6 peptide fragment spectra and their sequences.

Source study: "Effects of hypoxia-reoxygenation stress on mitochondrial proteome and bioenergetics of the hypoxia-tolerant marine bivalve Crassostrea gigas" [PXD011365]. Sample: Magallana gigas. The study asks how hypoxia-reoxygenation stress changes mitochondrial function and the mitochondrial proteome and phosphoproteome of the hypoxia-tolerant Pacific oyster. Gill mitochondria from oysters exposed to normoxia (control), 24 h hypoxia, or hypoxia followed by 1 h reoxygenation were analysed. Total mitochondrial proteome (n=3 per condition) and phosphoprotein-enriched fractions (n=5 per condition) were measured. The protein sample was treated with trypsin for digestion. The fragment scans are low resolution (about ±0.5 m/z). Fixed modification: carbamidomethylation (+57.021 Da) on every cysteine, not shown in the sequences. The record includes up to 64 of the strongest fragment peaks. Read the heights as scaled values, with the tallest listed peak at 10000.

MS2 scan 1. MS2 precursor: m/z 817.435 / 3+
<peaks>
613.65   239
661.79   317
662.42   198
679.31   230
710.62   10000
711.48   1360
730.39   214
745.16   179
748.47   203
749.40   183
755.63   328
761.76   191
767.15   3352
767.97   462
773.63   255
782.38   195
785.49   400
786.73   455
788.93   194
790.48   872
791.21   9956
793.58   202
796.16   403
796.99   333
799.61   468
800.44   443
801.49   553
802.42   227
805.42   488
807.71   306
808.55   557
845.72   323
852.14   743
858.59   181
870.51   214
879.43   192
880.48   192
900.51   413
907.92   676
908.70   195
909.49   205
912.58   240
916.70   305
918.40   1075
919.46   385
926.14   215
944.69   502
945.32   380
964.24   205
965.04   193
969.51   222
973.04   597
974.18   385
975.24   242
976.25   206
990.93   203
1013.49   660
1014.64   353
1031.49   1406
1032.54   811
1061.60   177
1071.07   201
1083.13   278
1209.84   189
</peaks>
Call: SVVFADEAVIPPPPTIVNKDEGR
Reliability: 90%
Calculated mass: 2449.2853 Da
Precursor neutral mass: 2449.283 Da
Annotation:
710.62 → y13^2+ or b14^2+
767.15 → y14^2+
918.40 → b9
919.46 → b9 M+1
1031.49 → y9 or b10
1083.13 → y20^2+

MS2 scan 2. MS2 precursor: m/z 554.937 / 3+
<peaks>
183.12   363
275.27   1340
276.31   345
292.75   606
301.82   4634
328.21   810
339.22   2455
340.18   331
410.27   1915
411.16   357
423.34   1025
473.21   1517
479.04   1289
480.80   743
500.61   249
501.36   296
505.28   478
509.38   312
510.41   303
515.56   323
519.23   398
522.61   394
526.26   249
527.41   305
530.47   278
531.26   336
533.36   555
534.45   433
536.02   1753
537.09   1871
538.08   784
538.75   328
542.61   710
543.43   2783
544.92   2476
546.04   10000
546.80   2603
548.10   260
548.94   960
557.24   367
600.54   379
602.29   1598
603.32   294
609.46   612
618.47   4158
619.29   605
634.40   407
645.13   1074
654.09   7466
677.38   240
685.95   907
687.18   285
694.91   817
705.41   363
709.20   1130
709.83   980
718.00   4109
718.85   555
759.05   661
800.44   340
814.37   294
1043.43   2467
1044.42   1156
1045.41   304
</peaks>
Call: EVQAFQDKDPDDKK
Reliability: 99%
Calculated mass: 1661.7897 Da
Precursor neutral mass: 1661.789 Da
Annotation:
275.27 → y2
301.82 → y5^2+
339.22 → b3-H2O
423.34 → y7^2+
479.04 → y12^3+
480.80 → y8^2+
505.28 → y4
531.26 → b9^2+
536.02 → y9-H2O^2+
544.92 → y9^2+
548.94 → precursor-H2O^3+
557.24 → b5-H2O
602.29 → y5
603.32 → y5 M+1
618.47 → y10^2+
654.09 → y11^2+
685.95 → b12-H2O^2+
694.91 → b12^2+
718.00 → y12^2+
1043.43 → b9-H2O
1044.42 → b9-H2O M+1

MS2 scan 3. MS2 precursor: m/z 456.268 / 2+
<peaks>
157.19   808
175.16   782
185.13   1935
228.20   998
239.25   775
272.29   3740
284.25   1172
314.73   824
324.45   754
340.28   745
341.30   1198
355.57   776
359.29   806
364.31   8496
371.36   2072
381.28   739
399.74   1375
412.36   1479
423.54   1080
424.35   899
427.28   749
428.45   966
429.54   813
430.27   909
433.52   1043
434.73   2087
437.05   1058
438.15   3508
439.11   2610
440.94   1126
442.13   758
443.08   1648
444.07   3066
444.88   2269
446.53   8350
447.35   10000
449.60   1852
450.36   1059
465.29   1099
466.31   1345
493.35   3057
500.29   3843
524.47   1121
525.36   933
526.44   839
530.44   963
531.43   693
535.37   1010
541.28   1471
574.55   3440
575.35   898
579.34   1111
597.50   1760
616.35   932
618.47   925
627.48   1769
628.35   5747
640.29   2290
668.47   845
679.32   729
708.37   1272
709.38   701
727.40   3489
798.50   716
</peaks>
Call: LAVQEVPR
Reliability: 99%
Calculated mass: 910.5236 Da
Precursor neutral mass: 910.521 Da
Annotation:
157.19 → a2
175.16 → y1
185.13 → b2
272.29 → y2
284.25 → b3
314.73 → y5^2+
364.31 → y6^2+
371.36 → y3
399.74 → y7^2+
412.36 → b4
447.35 → precursor-H2O^2+
500.29 → y4
541.28 → b5
628.35 → y5
640.29 → b6
727.40 → y6
798.50 → y7

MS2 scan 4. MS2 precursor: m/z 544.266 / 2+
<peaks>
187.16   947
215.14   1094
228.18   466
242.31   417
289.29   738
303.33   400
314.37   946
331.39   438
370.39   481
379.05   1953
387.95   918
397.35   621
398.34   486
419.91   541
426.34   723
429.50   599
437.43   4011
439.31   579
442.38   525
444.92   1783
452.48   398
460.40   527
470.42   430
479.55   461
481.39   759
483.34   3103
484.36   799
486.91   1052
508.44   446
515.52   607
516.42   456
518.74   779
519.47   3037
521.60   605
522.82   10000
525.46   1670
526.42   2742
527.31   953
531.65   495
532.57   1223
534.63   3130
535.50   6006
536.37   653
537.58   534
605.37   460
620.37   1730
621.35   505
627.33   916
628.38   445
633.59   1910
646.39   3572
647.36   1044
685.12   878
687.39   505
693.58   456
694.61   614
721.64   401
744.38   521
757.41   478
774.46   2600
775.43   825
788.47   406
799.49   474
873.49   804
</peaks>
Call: DVVQYGHGGR
Reliability: 99%
Calculated mass: 1086.5207 Da
Precursor neutral mass: 1086.517 Da
Annotation:
187.16 → a2
215.14 → b2
289.29 → y3
314.37 → b3
387.95 → y7^2+
426.34 → y4
437.43 → y8^2+
442.38 → b4
483.34 → y5
484.36 → y5 M+1
486.91 → y9^2+
535.50 → precursor-H2O^2+
605.37 → b5
646.39 → y6
647.36 → y6 M+1
757.41 → y7-NH3
774.46 → y7
775.43 → y7 M+1
799.49 → b7
873.49 → y8

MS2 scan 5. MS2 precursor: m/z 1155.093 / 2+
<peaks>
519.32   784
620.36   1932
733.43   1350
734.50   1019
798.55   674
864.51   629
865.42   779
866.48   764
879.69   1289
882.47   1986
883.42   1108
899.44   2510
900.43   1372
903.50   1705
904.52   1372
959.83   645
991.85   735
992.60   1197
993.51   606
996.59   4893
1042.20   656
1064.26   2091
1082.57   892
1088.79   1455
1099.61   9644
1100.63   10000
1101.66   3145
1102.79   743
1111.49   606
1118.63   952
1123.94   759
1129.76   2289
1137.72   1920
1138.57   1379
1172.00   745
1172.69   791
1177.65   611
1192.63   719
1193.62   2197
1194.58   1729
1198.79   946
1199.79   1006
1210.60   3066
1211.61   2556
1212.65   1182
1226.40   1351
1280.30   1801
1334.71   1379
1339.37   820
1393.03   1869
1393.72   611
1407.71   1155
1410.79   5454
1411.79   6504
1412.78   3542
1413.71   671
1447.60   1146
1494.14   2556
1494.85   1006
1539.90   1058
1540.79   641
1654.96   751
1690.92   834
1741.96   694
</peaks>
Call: NIVNQSNEPDVPVGLLTTENR
Reliability: 99%
Calculated mass: 2308.1659 Da
Precursor neutral mass: 2308.171 Da
Annotation:
519.32 → y4
620.36 → y5
733.43 → y6
882.47 → b8-NH3
883.42 → b8-NH3 M+1
899.44 → b8
900.43 → b8 M+1
903.50 → y8
996.59 → b9
1082.57 → y10-NH3
1099.61 → y10
1111.49 → b10
1192.63 → b11-H2O
1193.62 → b11-NH3
1194.58 → b11-NH3 M+1
1198.79 → y11
1210.60 → b11
1211.61 → b11 M+1
1393.72 → y13-NH3
1410.79 → y13
1539.90 → y14
1540.79 → y14 M+1

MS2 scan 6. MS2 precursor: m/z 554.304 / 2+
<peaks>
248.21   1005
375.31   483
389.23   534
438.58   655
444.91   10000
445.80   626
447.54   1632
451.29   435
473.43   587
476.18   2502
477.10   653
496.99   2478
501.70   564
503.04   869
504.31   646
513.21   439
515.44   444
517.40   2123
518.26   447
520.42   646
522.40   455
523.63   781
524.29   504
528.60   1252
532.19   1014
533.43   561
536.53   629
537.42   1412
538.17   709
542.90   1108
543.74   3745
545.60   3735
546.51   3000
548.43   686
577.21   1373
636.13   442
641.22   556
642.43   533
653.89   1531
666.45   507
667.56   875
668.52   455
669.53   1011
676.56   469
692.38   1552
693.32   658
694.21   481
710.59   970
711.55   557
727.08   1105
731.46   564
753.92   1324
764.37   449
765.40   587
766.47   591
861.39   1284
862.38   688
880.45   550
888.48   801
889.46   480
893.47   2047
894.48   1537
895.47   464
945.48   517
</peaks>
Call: TIQVYELNK
Reliability: 90%
Calculated mass: 1106.5972 Da
Precursor neutral mass: 1106.593 Da
Annotation:
447.54 → y7^2+
503.04 → y4
545.60 → precursor-H2O^2+
666.45 → y5
765.40 → y6
893.47 → y7